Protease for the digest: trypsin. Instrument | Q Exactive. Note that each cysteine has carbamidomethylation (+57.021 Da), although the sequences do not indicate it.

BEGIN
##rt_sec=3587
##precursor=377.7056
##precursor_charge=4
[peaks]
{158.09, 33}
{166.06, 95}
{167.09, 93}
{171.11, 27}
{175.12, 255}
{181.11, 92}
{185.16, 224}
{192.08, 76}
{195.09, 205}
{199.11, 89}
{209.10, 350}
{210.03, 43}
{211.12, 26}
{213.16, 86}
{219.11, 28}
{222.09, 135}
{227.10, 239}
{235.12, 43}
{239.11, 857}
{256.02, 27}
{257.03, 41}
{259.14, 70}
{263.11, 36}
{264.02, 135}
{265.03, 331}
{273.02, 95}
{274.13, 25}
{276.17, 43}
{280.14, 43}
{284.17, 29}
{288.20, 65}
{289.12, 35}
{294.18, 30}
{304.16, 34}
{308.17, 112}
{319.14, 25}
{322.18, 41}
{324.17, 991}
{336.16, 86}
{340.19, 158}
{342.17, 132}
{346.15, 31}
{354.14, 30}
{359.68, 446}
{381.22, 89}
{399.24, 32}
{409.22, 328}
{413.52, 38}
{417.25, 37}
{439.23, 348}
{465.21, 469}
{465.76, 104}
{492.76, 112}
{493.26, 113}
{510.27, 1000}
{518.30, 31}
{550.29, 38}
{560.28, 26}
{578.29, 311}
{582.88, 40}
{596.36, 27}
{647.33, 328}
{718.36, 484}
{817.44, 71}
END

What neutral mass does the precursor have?
It is 1506.793 Da, since (m/z − 1.00728) × 4 gives that value.

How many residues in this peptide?
A total of 13 residues.

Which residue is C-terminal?
Arginine (R)

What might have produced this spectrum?
  THPELLVAHAYTR (99%)

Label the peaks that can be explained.
y1-NH3: 158.09
VA internal: 171.11
y1: 175.12
AH-CO internal: 181.11
LV-CO internal: 185.16
PE-CO internal: 199.11
AH internal: 209.10
a2: 211.12
LV internal: 213.16
PE internal: 227.10
HP internal: 235.12
b2: 239.11
y2-NH3: 259.14
y2: 276.17
AHA internal: 280.14
a3: 308.17
PEL-H2O internal: 322.18
y5^2: 324.17
b3: 336.16
PEL internal: 340.19
y6^2: 359.68
y7^2: 409.22
y3: 439.23
b4: 465.21
y8^2: 465.76
y4: 510.27
b5-H2O: 560.28
b5: 578.29
y5: 647.33
y6: 718.36

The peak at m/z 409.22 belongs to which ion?
The identity of the m/z 409.22 peak is y7^2: the last 7 residues (VAHAYTR), charge 2+.

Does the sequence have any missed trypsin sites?
No, none.

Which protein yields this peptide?
Heme oxygenase 1 (Hmox1, P14901), residues 124 to 136.

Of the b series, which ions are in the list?
b2, b3, b4 and b5.